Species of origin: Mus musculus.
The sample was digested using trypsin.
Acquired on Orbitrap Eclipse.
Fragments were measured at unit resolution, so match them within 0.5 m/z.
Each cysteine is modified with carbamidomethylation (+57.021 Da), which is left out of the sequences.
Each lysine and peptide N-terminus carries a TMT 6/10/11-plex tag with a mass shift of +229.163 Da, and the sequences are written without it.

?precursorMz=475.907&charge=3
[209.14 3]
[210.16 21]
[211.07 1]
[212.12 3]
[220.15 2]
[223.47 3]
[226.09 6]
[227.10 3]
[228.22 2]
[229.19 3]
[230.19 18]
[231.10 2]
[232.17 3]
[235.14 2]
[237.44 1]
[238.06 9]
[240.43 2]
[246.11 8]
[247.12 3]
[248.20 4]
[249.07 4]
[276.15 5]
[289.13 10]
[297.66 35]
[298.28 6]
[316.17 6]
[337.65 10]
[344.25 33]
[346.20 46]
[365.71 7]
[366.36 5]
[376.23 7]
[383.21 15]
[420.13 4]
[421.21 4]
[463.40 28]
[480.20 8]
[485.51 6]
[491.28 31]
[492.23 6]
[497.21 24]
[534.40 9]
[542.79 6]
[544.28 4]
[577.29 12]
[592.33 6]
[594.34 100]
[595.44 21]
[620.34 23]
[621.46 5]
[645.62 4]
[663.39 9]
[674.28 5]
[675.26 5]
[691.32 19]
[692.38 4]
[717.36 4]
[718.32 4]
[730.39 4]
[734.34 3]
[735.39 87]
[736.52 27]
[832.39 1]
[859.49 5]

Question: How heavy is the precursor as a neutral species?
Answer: A neutral mass of 1424.699 Da follows from (m/z − 1.00728) × 3.

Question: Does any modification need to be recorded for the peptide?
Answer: Negative.

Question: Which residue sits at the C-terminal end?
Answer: Arginine (R)

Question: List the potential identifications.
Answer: NFEDPPNHAR (confidence 99%)

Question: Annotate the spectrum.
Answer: 246.11 [y2] | 383.21 [y3] | 497.21 [y4] | 594.34 [y5] | 297.66 [y5++] | 691.32 [y6] | 346.20 [y6++] | 344.25 [b1] | 491.28 [b2] | 620.34 [b3] | 735.39 [b4] | 832.39 [b5] | 480.20 [y4-NH3] | 577.29 [y5-NH3] | 717.36 [b4-H2O] | 592.33 [a3] | 492.23 [b2 13C] | 595.44 [y5 13C] | 621.46 [b3 13C] | 692.38 [y6 13C] | 736.52 [b4 13C]

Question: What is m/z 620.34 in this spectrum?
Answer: m/z 620.34 represents b3, namely the first 3 residues (NFE), charge 1+.

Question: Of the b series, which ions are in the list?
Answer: b1, b2, b3, b4 and b5.

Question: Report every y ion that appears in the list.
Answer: y2, y3, y4, y5 and y6.